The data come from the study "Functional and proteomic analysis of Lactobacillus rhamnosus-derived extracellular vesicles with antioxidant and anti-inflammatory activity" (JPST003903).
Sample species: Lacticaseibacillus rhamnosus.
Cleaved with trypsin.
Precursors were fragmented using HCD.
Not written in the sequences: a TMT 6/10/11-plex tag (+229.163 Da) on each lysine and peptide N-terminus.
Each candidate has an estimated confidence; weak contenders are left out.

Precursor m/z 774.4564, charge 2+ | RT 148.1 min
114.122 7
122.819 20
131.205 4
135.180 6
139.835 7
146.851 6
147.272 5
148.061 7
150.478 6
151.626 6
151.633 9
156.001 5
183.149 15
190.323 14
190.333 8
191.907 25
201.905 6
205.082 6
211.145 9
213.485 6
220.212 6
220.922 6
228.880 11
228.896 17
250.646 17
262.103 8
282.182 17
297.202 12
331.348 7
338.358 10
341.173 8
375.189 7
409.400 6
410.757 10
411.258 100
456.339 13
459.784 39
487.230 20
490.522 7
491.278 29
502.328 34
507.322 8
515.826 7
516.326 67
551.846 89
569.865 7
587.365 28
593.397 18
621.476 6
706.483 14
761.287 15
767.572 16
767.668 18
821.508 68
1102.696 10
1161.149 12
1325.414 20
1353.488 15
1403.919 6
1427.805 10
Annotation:
148.061 → y1
205.082 → y2
262.103 → y3
375.189 → y4
456.339 → b2
593.397 → b3
706.483 → b4
821.508 → b5
459.784 → b6++
516.326 → b7++
551.846 → b8++
587.365 → b9++
507.322 → b7-H2O++
282.182 → PLA internal
Sequences that fit:
- ILHIDPLAAIGGE [near certain, 99%]
Chemical formula: C68[13C]4H119N16[15N]O20 | Bond coverage: 11 of 12 | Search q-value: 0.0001 | Neutral mass: 1546.898 Da | Order not shown by the fragments: I1-L2